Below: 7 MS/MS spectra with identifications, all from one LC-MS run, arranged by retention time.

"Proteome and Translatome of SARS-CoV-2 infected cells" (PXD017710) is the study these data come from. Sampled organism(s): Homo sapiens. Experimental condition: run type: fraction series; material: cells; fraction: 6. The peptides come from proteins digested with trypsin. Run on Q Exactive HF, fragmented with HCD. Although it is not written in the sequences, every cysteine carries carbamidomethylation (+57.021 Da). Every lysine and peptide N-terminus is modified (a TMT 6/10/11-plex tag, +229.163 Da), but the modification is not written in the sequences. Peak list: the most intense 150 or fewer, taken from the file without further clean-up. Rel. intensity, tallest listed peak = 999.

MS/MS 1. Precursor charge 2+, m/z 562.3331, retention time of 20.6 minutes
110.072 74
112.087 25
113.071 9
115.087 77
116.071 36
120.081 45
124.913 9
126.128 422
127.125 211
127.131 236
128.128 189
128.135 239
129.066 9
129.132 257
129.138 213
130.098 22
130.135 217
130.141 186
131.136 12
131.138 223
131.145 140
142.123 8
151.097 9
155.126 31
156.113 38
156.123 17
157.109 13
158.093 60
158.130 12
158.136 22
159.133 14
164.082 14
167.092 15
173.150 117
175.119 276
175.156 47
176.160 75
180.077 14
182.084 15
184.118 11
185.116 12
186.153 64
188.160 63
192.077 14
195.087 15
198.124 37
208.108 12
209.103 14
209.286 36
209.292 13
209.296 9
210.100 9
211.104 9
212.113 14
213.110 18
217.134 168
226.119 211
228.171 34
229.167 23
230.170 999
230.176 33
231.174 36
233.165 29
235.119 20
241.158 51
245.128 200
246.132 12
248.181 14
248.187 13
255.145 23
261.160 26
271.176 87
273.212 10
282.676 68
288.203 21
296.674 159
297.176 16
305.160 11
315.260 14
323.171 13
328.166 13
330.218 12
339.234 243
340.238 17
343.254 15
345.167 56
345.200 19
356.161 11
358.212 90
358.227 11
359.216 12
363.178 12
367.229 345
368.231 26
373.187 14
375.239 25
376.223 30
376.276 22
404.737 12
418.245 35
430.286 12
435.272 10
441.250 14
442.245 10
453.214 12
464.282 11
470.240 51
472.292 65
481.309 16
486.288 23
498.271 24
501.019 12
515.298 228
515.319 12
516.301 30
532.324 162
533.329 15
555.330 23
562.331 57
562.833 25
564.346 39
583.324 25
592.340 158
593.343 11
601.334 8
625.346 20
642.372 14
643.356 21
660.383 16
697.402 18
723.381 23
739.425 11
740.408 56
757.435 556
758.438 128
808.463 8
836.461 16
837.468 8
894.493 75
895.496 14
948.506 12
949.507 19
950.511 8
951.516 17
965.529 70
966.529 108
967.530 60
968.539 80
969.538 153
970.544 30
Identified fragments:
y1 175.12
y2 288.20
y3 435.27
y4 532.32
y5 660.38
y6 757.44
b1 367.23
b2 464.28
b3 592.34
b4++ 345.20
b5 836.46
y1-H2O 157.11
y1-NH3 158.09
y2-NH3 271.18
y3-NH3 418.25
y4-NH3 515.30
y5-NH3 643.36
y6-NH3 740.41
a1 339.23
a3 564.35
a5 808.46
prec++ 562.33
internal PQP 323.17
internal PFL 358.21
internal QPF 373.19
internal PQPF 470.24
internal PQPFL 583.32
imm(H) 110.07
imm(R-NH3) 112.09
imm(F) 120.08
intact tag 230.17
reporter ion 126.13
reporter ion 127.13
reporter ion 127.13
reporter ion 128.13
reporter ion 128.14
reporter ion 129.13
reporter ion 129.14
reporter ion 130.14
reporter ion 130.14
reporter ion 131.14
reporter ion 131.14
reporter ion 131.15
intact tag 13C 231.17
a1 13C 340.24
internal PFL 13C 359.22
b1 13C 368.23
y4-NH3 13C 516.30
y4 13C 533.33
prec++ 13C 562.83
b3 13C 593.34
y6 13C 758.44
b5 13C 837.47
Leading candidate: HPQPFLR
Confidence: firm
Lower-ranked matches: none found
Mods: only the fixed ones
Residues the ladder does not order: none

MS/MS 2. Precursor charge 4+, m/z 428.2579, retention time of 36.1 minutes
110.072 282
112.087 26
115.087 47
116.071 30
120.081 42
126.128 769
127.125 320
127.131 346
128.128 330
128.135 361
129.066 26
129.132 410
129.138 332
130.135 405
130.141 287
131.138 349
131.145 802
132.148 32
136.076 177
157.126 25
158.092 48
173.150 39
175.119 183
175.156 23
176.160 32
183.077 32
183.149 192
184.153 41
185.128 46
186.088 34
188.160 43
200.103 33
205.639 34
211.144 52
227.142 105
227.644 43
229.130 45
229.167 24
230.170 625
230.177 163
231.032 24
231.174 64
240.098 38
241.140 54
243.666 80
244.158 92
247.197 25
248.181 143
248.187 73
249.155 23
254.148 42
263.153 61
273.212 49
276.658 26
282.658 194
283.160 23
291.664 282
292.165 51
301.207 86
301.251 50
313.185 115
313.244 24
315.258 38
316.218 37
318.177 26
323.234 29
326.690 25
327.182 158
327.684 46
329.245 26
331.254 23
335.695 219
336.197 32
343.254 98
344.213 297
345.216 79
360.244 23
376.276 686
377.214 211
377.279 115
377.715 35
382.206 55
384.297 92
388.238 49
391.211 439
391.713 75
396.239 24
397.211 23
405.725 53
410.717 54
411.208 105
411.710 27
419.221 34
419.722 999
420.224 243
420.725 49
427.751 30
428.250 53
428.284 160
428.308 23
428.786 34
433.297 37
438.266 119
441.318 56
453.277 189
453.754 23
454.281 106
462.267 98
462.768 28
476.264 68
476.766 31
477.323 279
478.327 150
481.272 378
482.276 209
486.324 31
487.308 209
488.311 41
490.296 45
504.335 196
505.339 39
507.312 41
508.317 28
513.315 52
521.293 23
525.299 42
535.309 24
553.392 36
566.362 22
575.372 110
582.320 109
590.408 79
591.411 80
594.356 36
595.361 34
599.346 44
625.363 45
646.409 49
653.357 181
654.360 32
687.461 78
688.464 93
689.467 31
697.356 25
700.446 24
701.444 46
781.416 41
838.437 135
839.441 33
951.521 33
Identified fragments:
y1 376.28
y2 504.34
y3 575.37
y4 646.41
b1 301.21
b2 438.27
b3 525.30
b3++ 263.15
b4 582.32
b4++ 291.66
b5 653.36
b5++ 327.18
b6 781.42
b6++ 391.21
b7 838.44
b7++ 419.72
b8 951.52
b8++ 476.26
y2-H2O 486.32
y2-NH3 487.31
y2-NH3++ 244.16
b3-H2O++ 254.15
b4-H2O++ 282.66
b5-H2O++ 318.18
b6-H2O++ 382.21
b7-H2O++ 410.72
b7-NH3++ 411.21
a1 273.21
a5 625.36
internal GA 129.07
internal QG-CO 158.09
internal LA 185.13
internal QG 186.09
internal AQ 200.10
imm(H) 110.07
intact tag 230.17
reporter ion 126.13
reporter ion 127.13
reporter ion 127.13
reporter ion 128.13
reporter ion 128.14
reporter ion 129.13
reporter ion 129.14
reporter ion 130.14
reporter ion 130.14
reporter ion 131.14
reporter ion 131.15
reporter ion 13C 132.15
intact tag 13C 231.17
b4-H2O++ 13C 283.16
b4++ 13C 292.17
b5++ 13C 327.68
y1 13C 377.28
b6++ 13C 391.71
b7-NH3++ 13C 411.71
b7++ 13C 420.22
b7++ 13C2 420.73
b8++ 13C 476.77
y2-NH3 13C 488.31
y2 13C 505.34
b5 13C 654.36
b7 13C 839.44
Leading candidate: AHSGAQGLLAAQK
Confidence: firm
Lower-ranked matches: none found
Mods: only the fixed ones
Residues the ladder does not order: none

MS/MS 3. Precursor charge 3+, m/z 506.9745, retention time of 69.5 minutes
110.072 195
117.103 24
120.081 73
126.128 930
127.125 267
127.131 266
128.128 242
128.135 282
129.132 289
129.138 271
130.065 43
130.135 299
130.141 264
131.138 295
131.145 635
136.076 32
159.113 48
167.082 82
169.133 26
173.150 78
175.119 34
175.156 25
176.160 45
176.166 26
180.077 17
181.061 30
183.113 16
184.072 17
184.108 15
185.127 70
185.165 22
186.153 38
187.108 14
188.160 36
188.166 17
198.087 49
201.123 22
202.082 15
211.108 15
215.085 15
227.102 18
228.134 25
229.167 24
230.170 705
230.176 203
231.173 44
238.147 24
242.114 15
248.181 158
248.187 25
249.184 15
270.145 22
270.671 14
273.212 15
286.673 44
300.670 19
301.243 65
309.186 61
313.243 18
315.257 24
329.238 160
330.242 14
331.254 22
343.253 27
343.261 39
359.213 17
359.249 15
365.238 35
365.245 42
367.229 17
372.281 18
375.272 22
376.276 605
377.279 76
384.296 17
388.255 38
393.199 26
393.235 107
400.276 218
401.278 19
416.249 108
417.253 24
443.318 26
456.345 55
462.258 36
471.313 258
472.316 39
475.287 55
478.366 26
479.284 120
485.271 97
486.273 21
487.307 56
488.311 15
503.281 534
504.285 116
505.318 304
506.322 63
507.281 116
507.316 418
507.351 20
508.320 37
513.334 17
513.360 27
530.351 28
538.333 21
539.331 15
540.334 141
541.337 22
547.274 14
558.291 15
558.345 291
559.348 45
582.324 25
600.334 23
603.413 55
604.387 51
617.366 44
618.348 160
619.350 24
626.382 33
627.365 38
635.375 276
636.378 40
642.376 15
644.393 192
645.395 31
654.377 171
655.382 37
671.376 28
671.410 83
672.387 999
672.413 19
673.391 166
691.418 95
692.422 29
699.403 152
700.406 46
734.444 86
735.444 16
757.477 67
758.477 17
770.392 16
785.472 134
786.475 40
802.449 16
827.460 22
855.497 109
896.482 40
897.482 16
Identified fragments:
y1 376.28
y3 635.38
y4 734.44
b1 329.24
b2 400.28
b3 471.31
b4 558.35
b5 672.39
b6 785.47
y1-NH3 359.25
y3-H2O 617.37
y3-NH3 618.35
y4-NH3++ 359.21
b4-H2O 540.33
b5-H2O 654.38
a1 301.24
a2 372.28
a3 443.32
a4 530.35
a5 644.39
a6 757.48
internal SN-H2O 184.07
internal SN 202.08
internal NI 228.13
intact tag 230.17
reporter ion 126.13
reporter ion 127.13
reporter ion 127.13
reporter ion 128.13
reporter ion 128.14
reporter ion 129.13
reporter ion 129.14
reporter ion 130.14
reporter ion 130.14
reporter ion 131.14
reporter ion 131.15
intact tag 13C 231.17
b1 13C 330.24
y1 13C 377.28
b2 13C 401.28
b3 13C 472.32
b4-H2O 13C 541.34
b4 13C 559.35
y3-NH3 13C 619.35
y3 13C 636.38
a5 13C 645.40
b5-H2O 13C 655.38
b5 13C 673.39
y4 13C 735.44
a6 13C 758.48
b6 13C 786.48
Leading candidate: VAASNIVQMK
Confidence: firm
Lower-ranked matches: none found
Mods: only the fixed ones
Residues the ladder does not order: Q8-M9

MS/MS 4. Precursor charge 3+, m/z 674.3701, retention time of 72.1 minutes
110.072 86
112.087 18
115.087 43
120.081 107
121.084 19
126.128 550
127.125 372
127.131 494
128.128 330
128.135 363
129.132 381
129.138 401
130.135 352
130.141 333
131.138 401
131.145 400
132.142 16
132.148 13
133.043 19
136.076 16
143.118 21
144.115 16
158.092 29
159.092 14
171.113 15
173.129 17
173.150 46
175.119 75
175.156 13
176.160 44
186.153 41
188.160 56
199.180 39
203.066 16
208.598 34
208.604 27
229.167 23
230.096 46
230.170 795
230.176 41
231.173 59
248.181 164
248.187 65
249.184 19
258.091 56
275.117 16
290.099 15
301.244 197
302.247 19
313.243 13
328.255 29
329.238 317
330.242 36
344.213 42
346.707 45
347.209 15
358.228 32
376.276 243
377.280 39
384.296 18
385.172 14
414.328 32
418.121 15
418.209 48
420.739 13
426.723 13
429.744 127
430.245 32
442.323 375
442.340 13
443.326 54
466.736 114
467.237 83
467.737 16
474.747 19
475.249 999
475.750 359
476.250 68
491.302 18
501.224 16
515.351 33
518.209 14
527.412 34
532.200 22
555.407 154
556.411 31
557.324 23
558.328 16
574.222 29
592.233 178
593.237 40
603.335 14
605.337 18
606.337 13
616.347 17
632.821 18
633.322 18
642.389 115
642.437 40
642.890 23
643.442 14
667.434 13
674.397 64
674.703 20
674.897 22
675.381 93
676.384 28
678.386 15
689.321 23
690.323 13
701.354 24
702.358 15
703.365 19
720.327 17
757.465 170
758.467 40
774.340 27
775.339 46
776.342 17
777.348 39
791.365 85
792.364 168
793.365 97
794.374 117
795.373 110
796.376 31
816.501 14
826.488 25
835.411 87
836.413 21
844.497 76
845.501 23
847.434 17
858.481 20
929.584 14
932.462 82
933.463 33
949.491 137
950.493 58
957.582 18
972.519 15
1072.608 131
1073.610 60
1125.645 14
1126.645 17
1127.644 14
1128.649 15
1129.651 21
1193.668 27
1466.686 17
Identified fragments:
y1 376.28
y3++ 346.71
y4++ 426.72
y5 949.49
y5++ 475.25
y8++ 632.82
y10 1466.69
b1 329.24
b2 442.32
b3 555.41
b4 642.44
b5 757.47
b6 844.50
b7 957.58
b8 1072.61
y2-NH3 515.35
y3-H2O 674.40
y4-NH3 835.41
y4-NH3++ 418.21
y5-NH3 932.46
y5-NH3++ 466.74
b6-H2O 826.49
a1 301.24
a2 414.33
a3 527.41
a6 816.50
a7 929.58
internal SD 203.07
internal PC-CO 230.10
internal PC 258.09
internal SDS 290.10
internal PCC 418.12
internal PCCR 574.22
imm(R-NH3) 112.09
imm(C(cam)) 133.04
intact tag 230.17
reporter ion 126.13
reporter ion 127.13
reporter ion 127.13
reporter ion 128.13
reporter ion 128.14
reporter ion 129.13
reporter ion 129.14
reporter ion 130.14
reporter ion 130.14
reporter ion 131.14
reporter ion 131.15
reporter ion 13C 132.14
reporter ion 13C 132.15
intact tag 13C 231.17
a1 13C 302.25
b1 13C 330.24
y3++ 13C 347.21
y1 13C 377.28
b2 13C 443.33
y5-NH3++ 13C 467.24
y5-NH3++ 13C2 467.74
y5++ 13C 475.75
y5++ 13C2 476.25
b3 13C 556.41
y8++ 13C 633.32
b4 13C 643.44
b5 13C 758.47
y4-NH3 13C 836.41
b6 13C 845.50
y5-NH3 13C 933.46
y5 13C 950.49
b8 13C 1073.61
Leading candidate: VLISDSLDPCCRK
Confidence: firm
Lower-ranked matches: none found
Mods: only the fixed ones
Residues the ladder does not order: C11-R12

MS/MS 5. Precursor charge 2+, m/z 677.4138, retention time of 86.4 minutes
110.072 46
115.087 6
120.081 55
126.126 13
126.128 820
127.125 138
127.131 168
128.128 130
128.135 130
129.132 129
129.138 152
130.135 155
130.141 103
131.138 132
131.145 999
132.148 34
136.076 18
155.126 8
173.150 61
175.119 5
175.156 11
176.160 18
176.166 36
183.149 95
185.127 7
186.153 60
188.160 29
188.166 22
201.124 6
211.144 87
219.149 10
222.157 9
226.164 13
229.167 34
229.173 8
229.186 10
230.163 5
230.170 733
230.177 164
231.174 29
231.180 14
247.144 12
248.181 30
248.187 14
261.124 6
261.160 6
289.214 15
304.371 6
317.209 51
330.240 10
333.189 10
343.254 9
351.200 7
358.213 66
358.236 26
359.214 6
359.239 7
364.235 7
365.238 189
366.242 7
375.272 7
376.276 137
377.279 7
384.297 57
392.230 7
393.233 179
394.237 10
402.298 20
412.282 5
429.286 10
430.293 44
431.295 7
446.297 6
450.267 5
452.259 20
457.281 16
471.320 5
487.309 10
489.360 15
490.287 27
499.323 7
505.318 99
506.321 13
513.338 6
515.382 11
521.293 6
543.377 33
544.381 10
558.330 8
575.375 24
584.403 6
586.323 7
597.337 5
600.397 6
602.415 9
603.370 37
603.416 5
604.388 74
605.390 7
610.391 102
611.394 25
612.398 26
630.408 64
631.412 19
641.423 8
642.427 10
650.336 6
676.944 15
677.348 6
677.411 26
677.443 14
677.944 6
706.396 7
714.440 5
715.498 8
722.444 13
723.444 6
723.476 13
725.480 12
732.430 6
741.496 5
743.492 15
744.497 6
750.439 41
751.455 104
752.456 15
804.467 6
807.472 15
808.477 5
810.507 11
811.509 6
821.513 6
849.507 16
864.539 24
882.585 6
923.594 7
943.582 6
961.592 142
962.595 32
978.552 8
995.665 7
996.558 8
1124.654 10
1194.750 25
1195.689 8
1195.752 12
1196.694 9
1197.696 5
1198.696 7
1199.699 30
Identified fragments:
y1 376.28
y2 505.32
y3 604.39
y4 751.46
y5 864.54
y6 961.59
b1 393.23
b2 490.29
b3 603.37
b4 750.44
b5 849.51
b6 978.55
y2-H2O 487.31
y6-H2O 943.58
b4-H2O 732.43
a1 365.24
a3 575.38
a4 722.44
a5 821.51
prec++ 677.41
internal PIF 358.21
internal PIFV 457.28
internal PIFVE 586.32
imm(F) 120.08
imm(Y) 136.08
intact tag 230.17
reporter ion 126.13
reporter ion 126.13
reporter ion 127.13
reporter ion 127.13
reporter ion 128.13
reporter ion 128.14
reporter ion 129.13
reporter ion 129.14
reporter ion 130.14
reporter ion 130.14
reporter ion 131.14
reporter ion 131.15
reporter ion 13C 132.15
intact tag 13C 231.17
internal PIF 13C 359.21
a1 13C 366.24
y1 13C 377.28
b1 13C 394.24
y2 13C 506.32
y3 13C 605.39
a4 13C 723.44
y4 13C 752.46
y6 13C 962.60
Leading candidate: YPIFVEK
Confidence: firm
Lower-ranked matches: none found
Mods: only the fixed ones
Residues the ladder does not order: none

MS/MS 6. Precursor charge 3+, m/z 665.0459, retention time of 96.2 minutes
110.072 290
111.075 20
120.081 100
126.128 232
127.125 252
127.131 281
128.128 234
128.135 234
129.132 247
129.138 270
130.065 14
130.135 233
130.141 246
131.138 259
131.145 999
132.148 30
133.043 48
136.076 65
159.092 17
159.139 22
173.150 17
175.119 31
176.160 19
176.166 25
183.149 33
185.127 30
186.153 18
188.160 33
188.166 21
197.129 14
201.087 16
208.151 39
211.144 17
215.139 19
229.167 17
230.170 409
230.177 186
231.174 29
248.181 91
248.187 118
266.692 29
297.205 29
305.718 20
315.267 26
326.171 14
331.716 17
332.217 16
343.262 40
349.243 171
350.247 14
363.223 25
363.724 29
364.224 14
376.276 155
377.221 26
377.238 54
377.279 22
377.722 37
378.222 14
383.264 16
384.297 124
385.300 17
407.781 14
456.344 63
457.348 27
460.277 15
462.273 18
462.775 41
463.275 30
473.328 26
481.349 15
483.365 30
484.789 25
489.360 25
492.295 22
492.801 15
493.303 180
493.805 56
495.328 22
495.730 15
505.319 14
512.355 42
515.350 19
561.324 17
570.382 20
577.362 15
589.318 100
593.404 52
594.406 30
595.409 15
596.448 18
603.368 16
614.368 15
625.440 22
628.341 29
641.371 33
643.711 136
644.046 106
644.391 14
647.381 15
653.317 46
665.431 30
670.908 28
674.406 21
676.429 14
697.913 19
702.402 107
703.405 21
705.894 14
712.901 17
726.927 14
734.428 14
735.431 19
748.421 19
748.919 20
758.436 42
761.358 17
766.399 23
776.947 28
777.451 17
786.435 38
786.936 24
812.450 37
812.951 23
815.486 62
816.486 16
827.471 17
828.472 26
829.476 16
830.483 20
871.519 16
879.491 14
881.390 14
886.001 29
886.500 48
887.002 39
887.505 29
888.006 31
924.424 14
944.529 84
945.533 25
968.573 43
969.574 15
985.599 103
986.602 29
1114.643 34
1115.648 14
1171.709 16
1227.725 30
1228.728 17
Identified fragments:
y1 376.28
y2++ 266.69
y6 985.60
y6++ 493.30
y7 1114.64
y8 1227.73
y8++ 614.37
y9++ 670.91
y10++ 735.43
b1 377.24
b3 653.32
b4 766.40
b5 879.49
y2-NH3 515.35
y3-NH3 644.39
y4-NH3 758.44
y5-NH3 871.52
y6-NH3 968.57
y6-NH3++ 484.79
b2-CH4SO 460.28
b3-CH4SO 589.32
b4-CH4SO 702.40
b5-CH4SO 815.49
b6-CH4SO 944.53
a1 349.24
prec-CH4SO+++ 643.71
imm(F) 120.08
intact tag 230.17
reporter ion 126.13
reporter ion 127.13
reporter ion 127.13
reporter ion 128.13
reporter ion 128.14
reporter ion 129.13
reporter ion 129.14
reporter ion 130.14
reporter ion 130.14
reporter ion 131.14
reporter ion 131.15
reporter ion 13C 132.15
intact tag 13C 231.17
a1 13C 350.25
y1 13C 377.28
y6++ 13C 493.81
prec-CH4SO+++ 13C 644.05
b4-CH4SO 13C 703.41
b5-CH4SO 13C 816.49
b6-CH4SO 13C 945.53
y6-NH3 13C 969.57
y6 13C 986.60
y7 13C 1115.65
y8 13C 1228.73
Leading candidate: FM[Oxidation]ELLEPLNERK
Confidence: firm
Lower-ranked matches: none found
Mods: oxidation on M2
Residues the ladder does not order: P7-E10

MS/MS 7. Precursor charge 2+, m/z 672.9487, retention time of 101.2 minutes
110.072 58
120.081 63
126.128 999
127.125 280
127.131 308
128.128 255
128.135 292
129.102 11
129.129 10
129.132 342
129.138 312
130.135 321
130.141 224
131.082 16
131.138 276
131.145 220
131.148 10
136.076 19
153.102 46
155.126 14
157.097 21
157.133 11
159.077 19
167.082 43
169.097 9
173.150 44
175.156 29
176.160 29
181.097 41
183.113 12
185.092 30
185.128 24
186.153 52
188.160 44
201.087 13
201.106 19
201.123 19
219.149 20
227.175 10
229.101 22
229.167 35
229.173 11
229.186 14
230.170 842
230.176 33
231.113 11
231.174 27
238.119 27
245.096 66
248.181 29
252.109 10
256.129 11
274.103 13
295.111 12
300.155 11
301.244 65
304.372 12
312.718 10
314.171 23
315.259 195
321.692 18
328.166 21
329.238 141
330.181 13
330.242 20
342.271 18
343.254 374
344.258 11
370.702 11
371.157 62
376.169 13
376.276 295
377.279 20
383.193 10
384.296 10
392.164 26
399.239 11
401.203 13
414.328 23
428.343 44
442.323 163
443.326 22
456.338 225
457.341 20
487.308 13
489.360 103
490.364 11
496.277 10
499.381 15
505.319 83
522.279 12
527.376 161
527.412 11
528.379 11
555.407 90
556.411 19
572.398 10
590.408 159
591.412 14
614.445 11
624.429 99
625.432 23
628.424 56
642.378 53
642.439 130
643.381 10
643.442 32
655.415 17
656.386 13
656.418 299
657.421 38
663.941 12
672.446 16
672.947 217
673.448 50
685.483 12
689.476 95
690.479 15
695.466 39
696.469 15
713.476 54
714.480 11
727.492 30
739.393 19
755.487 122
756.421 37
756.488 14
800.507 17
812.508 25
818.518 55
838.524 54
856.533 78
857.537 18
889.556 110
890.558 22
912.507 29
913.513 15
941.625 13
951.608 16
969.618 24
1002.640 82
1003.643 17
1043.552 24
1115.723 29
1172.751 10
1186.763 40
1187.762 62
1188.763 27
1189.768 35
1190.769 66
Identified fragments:
y1 376.28
y2 489.36
y3 590.41
y4 689.48
y5 818.52
y6 889.56
y7 1002.64
b1 343.25
b2 456.34
b3 527.38
b4 656.42
b5 755.49
b6 856.53
b7 969.62
y3-H2O 572.40
y5-H2O 800.51
b6-H2O 838.52
b7-H2O 951.61
a1 315.26
a2 428.34
a3 499.38
a4 628.42
a5 727.49
a7 941.63
prec-H2O++ 663.94
prec++ 672.95
internal LA-CO 157.13
internal VT-H2O 183.11
internal LA 185.13
internal AE 201.09
internal VT 201.12
internal AEV 300.16
internal LAE 314.17
internal AEVT 401.20
intact tag 230.17
reporter ion 126.13
reporter ion 127.13
reporter ion 127.13
reporter ion 128.13
reporter ion 128.14
reporter ion 129.13
reporter ion 129.13
reporter ion 129.14
reporter ion 130.14
reporter ion 130.14
reporter ion 131.14
reporter ion 131.15
reporter ion 131.15
intact tag 13C 231.17
b1 13C 344.26
y1 13C 377.28
b2 13C 457.34
y2 13C 490.36
b3 13C 528.38
y3 13C 591.41
b4 13C 657.42
prec++ 13C 673.45
y4 13C 690.48
b5 13C 756.49
b6 13C 857.54
y6 13C 890.56
y7 13C 1003.64
Leading candidate: LLAEVTLK
Confidence: firm
Lower-ranked matches: none found
Mods: only the fixed ones
Residues the ladder does not order: none